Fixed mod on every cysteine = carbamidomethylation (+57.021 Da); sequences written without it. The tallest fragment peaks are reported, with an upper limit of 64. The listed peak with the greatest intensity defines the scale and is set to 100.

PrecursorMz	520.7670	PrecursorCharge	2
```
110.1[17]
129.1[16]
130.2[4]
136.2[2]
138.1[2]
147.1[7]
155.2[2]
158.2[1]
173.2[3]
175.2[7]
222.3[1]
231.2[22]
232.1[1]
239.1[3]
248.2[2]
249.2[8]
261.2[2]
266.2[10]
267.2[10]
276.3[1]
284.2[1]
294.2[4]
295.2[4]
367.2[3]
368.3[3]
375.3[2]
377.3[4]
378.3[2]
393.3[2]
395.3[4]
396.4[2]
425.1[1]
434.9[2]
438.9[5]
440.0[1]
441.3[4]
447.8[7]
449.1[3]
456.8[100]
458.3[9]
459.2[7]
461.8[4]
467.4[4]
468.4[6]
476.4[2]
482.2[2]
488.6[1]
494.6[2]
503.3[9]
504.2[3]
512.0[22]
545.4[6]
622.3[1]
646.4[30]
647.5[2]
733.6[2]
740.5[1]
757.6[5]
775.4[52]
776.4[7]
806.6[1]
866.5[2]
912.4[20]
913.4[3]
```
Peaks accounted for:
  175.2 y1+ +R
  458.3 y3+ +PW
  545.4 y4+ +S
  646.4 y5+ +T
  775.4 y6+ +E
  912.4 y7+ +H
  456.8 y7++
  266.2 b2+ +KH
  395.3 b3+ +E
  441.3 y3-NH3+
  249.2 b2-NH3+
  377.3 b3-H2O+
  367.2 a3+
  512.0 precursor-H2O++
  110.1 immonium H
  647.5 y5+ isotope
  776.4 y6+ isotope
  913.4 y7+ isotope
Possible identities:
- KHETSPWR	firm, 99%
Molecular formula: C46H69N15O13
Bonds covered: 6 of 7
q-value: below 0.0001

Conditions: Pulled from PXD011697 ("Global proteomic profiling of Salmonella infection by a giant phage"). The origin of the sample is Salmonella phage SPN3US. Sample conditions: material: cells; medium: M9CA medium with glucose. Peptides were produced with trypsin as the protease. What were the spectra measured on? Orbitrap Fusion Lumos. Fragment masses are of low resolution, good to about 0.5 m/z.